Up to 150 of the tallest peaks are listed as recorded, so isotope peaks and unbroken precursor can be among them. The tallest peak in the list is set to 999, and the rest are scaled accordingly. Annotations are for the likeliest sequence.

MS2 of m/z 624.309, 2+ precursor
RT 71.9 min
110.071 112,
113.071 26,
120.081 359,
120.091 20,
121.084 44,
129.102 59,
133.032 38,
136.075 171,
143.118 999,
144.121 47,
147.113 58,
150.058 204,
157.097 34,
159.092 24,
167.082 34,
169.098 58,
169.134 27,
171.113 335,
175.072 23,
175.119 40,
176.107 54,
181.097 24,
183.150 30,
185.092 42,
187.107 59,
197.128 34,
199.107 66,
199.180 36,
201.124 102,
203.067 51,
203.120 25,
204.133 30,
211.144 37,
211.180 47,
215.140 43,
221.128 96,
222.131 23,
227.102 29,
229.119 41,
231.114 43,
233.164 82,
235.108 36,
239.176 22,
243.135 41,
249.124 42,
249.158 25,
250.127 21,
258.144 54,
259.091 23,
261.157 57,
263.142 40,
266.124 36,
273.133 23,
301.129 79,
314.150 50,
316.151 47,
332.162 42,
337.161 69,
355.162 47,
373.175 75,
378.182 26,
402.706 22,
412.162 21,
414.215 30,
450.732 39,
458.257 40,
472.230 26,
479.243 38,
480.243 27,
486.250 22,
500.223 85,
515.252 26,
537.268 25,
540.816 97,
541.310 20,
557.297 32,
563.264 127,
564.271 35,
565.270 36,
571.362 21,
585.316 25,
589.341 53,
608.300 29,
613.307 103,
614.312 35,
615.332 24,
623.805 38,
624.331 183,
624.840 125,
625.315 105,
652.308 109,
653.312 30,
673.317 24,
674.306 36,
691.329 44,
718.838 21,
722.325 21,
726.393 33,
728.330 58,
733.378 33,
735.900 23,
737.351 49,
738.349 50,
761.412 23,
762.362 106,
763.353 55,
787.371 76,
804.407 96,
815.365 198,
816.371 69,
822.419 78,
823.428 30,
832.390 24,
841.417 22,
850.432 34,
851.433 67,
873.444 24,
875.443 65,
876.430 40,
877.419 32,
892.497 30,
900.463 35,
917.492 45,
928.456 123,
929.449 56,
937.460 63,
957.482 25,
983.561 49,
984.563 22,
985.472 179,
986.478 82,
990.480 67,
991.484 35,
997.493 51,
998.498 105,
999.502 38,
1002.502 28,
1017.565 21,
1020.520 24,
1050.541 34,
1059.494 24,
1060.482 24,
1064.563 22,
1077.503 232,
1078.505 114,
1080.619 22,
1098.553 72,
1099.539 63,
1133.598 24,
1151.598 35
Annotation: imm. H = 110.071, imm. Y = 136.075, a2+ = 143.118, a2+ M+1 = 144.121, y1+ = 150.058, b2+ = 171.113, int. SD-CO = 175.072, int. IS = 201.124, int. SD = 203.067, int. DL = 229.119, b3+ = 258.144, y2+ = 263.142, int. QH = 266.124, int. HY-CO = 273.133, int. HY = 301.129, int. ISD = 316.151, int. AQH = 337.161, b4-H2O+ = 355.162, b4+ = 373.175, b8-H2O++ = 402.706, int. HYL = 414.215, a5+ = 458.257, b5+ = 486.250, int. AQHY = 500.223, b6+ = 557.297, y4+ = 563.264, y4+ M+1 = 564.271, y5+ = 691.329, y6+ = 762.362, b8-H2O+ = 804.407, b8+ = 822.419, b8+ M+1 = 823.428, y7+ = 875.443, a9+ = 957.482, b9+ = 985.472, b9+ M+1 = 986.478, y8+ = 990.480, y8+ M+1 = 991.484, y9-H2O+ = 1059.494, y9-NH3+ = 1060.482, y9+ = 1077.503, y9+ M+1 = 1078.505, b10+ = 1098.553
Proposed peptides:
#1 GISDLAQHYLM | 99%
Modifications: none
Elemental formula: C55H86N14O17S
Calculated monoisotopic mass: 1246.6016 Da
Matched intensity: 45%
Source protein: T-complex protein 1 subunit gamma (Cct3, P80318)
Location: 295-305
Specificity: one end was not made by the enzyme
Order taken from the database: G1-I2

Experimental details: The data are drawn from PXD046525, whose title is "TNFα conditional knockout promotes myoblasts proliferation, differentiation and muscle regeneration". The sample was obtained from Mus musculus. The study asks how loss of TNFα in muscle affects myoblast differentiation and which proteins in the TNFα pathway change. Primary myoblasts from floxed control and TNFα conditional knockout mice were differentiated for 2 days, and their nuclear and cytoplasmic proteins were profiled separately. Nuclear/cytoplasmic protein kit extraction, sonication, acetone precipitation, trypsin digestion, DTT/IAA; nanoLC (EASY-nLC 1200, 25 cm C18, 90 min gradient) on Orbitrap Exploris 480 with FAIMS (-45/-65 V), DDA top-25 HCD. Conditions of this sample: material: primary myoblasts; genotype: floxed control (Tnf flox); time: 2 days differentiation; extract: nuclear protein fraction. The digestion used trypsin. Acquisition details: instrument Orbitrap Exploris 480, fragmentation HCD.